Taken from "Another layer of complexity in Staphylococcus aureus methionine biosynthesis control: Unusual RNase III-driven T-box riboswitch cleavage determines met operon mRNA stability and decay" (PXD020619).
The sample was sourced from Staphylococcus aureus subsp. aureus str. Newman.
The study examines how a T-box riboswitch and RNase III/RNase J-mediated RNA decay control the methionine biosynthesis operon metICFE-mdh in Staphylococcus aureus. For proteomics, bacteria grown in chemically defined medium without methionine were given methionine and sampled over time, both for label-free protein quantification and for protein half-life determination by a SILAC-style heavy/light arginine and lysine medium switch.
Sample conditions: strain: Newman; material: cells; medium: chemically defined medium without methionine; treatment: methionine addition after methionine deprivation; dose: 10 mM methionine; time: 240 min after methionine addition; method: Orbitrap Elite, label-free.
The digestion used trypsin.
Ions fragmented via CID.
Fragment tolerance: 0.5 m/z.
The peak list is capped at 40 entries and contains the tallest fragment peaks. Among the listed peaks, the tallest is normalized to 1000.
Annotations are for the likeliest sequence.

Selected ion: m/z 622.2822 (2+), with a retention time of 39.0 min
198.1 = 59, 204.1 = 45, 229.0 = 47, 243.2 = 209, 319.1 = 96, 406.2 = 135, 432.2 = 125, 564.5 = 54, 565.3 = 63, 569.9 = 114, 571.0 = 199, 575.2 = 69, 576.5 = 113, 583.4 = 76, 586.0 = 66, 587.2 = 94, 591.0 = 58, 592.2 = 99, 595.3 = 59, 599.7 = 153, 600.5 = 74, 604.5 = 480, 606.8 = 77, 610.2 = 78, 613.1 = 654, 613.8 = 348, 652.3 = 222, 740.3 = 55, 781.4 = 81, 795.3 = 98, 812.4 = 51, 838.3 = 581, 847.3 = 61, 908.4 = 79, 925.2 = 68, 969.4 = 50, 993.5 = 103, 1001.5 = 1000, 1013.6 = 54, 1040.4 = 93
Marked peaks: 204.1 -> y2+ | 243.2 -> b2+ | 319.1 -> y3+ | 406.2 -> b3+ | 432.2 -> y4+ | 565.3 -> y10++ | 575.2 -> b5-NH3+ | 592.2 -> b5+ | 595.3 -> y5+ | 613.1 -> p-H2O++ | 652.3 -> y6+ | 781.4 -> y7+ | 795.3 -> b7-NH3+ | 812.4 -> b7+ | 838.3 -> y8+ | 908.4 -> b8-NH3+ | 1001.5 -> y9+ | 1040.4 -> b9+
Interpretation: [Carbamidomethyl]-GQYGEGYIDGK
Estimated confidence: likely
Neutral mass: 1242.550 Da